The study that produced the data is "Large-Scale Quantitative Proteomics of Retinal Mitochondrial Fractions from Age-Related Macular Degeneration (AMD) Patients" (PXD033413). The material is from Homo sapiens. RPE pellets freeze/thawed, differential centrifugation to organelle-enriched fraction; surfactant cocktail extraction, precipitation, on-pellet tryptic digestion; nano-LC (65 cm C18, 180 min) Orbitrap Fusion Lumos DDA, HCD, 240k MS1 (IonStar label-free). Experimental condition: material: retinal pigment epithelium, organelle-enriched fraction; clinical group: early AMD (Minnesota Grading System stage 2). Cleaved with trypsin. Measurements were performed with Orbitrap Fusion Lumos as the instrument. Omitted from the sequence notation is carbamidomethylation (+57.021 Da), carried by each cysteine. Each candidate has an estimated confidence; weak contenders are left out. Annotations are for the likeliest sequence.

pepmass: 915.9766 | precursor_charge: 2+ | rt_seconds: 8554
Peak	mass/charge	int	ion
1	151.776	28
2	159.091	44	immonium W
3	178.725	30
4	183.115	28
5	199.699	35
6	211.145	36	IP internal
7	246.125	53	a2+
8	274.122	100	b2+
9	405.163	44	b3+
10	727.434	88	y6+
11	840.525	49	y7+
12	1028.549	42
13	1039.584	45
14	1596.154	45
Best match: CLMAWESIIPLLQEK
Conf.: 90%
Modifications: only the fixed ones; Calculated mass: 1829.9420 Da; Precursor error: -1.8 ppm; Explained intensity: 62%; Bonds covered: 4 of 14; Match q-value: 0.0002; Protein: Sorting nexin-30 (SNX30, Q5VWJ9); Position in protein: 419-433; Protein's organism: Homo sapiens; Order taken from the database: C1-L2, A4-I8, P10-K15